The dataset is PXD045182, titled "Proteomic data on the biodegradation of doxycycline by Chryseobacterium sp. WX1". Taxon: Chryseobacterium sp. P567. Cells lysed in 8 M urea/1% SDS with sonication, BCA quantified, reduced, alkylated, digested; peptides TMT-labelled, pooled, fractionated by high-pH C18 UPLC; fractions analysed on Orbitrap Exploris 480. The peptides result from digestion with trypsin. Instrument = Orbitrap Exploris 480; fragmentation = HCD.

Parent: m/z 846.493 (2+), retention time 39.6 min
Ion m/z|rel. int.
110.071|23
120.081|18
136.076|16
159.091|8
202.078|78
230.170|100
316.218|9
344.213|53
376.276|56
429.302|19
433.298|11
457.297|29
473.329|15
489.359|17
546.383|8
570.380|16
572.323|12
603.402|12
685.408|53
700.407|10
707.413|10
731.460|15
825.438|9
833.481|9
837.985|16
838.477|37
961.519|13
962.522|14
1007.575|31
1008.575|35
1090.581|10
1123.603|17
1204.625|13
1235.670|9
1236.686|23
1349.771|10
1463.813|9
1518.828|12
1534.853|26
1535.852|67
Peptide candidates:
- [+229.1629]-NILDFEQNLK[+229.1629], firm
Modified residues: a TMT 6/10/11-plex tag on the N-terminus and a TMT 6/10/11-plex tag on K10 | Calculated mass: 1690.9660 Da | Bond coverage: 8 of 9 | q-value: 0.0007 | Neutral mass: 1690.971 Da | Order not shown by the fragments: F5-E6
Peak labels: 230.170 (whole tag); 376.276 (y1); 344.213 (b1); 685.408 (b4); 1008.575 (y6 isotope); 1007.575 (y6); 457.297 (b2); 429.302 (a2); 120.081 (immonium F); 489.359 (y2); 570.380 (b3); 837.985 (precursor-NH3(2+)); 731.460 (y4); 962.522 (b6 isotope); 961.519 (b6); 603.402 (y3); 316.218 (a1)